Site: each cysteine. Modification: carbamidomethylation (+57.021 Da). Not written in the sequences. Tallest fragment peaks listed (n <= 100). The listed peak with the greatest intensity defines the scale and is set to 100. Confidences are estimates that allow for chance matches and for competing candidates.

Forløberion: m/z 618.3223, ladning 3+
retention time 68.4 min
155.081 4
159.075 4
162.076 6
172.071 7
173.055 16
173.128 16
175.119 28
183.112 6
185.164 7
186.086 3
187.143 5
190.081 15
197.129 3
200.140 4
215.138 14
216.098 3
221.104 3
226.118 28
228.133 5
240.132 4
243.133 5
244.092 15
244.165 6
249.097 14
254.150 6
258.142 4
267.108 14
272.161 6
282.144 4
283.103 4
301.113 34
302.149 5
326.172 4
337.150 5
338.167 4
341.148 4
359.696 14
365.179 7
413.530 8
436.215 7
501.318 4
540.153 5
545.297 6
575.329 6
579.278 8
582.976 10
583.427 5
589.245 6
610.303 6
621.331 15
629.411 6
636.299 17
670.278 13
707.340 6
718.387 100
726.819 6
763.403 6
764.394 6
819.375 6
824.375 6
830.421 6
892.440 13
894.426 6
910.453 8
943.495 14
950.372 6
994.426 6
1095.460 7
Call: EHVKVTSEPQPGFLER
Confidence: fairly confident
Lower-ranked matches: none found
Backbone bonds with an ion: 5 of 15 | Source protein: Transmembrane protein 43 (Tmem43, Q9DBS1) | Residues: 13-28 | Species: Mus musculus
Assigned peaks: 175.119 y1 | 249.097 b2-H2O | 267.108 b2 | 302.149 int(PGF) | 359.696 y6++ | 575.329 b5-H2O | 621.331 y5 | 718.387 y6 | 763.403 b7-H2O | 764.394 b7-NH3 | 892.440 b8-H2O | 910.453 b8 | 943.495 y8

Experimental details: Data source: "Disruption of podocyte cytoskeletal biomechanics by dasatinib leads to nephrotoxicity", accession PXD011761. Sample from Mus musculus. Sample conditions: strain: conditionally immortalized mouse podocyte line; material: differentiated podocytes (cultured cells); treatment: dasatinib; dose: 2 µM; time: 1 h treatment; extract: phosphotyrosine immunoprecipitation, in-gel trypsin digest. Cleaved with trypsin. MS/MS acquired on Q Exactive.